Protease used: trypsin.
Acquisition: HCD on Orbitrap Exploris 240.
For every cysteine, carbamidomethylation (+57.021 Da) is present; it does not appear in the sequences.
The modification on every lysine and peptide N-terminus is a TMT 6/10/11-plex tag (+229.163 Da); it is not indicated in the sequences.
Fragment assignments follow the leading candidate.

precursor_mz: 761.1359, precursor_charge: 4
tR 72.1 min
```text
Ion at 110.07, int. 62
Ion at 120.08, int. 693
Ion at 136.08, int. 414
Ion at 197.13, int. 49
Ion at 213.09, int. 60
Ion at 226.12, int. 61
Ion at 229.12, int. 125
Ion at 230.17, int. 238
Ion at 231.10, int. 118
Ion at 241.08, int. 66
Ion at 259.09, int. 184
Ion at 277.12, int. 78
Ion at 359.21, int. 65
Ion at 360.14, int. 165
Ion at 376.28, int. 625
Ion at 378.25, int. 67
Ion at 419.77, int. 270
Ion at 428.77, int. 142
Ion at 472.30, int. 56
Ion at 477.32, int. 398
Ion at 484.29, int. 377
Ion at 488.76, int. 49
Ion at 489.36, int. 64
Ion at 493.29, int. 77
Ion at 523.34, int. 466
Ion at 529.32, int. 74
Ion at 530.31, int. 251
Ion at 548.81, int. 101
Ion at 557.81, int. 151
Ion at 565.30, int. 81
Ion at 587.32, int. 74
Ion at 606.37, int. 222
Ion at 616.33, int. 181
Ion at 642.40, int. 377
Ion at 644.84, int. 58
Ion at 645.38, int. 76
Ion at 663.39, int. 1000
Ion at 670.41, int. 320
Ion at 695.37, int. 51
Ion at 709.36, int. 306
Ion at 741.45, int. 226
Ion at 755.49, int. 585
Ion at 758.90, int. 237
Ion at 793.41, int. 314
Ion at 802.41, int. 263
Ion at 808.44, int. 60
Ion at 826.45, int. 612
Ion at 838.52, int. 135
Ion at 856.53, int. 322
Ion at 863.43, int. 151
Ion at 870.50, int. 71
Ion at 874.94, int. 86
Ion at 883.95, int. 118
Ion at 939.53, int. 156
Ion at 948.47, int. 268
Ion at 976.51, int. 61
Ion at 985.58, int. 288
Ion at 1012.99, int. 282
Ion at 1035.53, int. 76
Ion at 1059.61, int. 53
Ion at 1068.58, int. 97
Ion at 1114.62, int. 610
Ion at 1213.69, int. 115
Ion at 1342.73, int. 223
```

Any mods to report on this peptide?
Yes. What should be reported: deamidation on N5.

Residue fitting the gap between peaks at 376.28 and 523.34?
It works out to 147.06, which fits phenylalanine (F) (residue mass 147.07).

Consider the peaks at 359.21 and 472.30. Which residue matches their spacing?
Spacing 113.09 -> leucine or isoleucine (L/I), residue mass 113.08.

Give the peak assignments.
120.08,imm(F)
376.28,y1
523.34,y2
136.08,imm(Y)
670.41,y3
793.41,b11-H2O++
709.36,b9++
1012.99,b14++
948.47,b13++
802.41,b11++
530.31,b5++
230.17,whole tag
758.90,b10++
741.45,y4
259.09,EE internal
616.33,b7++
229.12,LD internal
231.10,EE-CO internal
883.95,b12++
874.94,b12-H2O++
277.12,EF internal
587.32,b3
241.08,EE-H2O internal
359.21,b1
644.84,b8++
472.30,b2
1059.61,b5

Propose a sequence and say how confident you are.
- ELDKN[+0.9840]GDGEVSYEEFEAFFK (prob. 99%)

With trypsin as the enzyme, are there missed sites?
1, after K4.

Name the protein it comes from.
Protein S100-G (S100g, P97816), residues 56 to 75.

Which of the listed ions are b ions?
b1, b2, b3, b5, b7, b8, b9, b10, b11, b12, b13 and b14.

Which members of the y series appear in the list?
y1, y2, y3 and y4.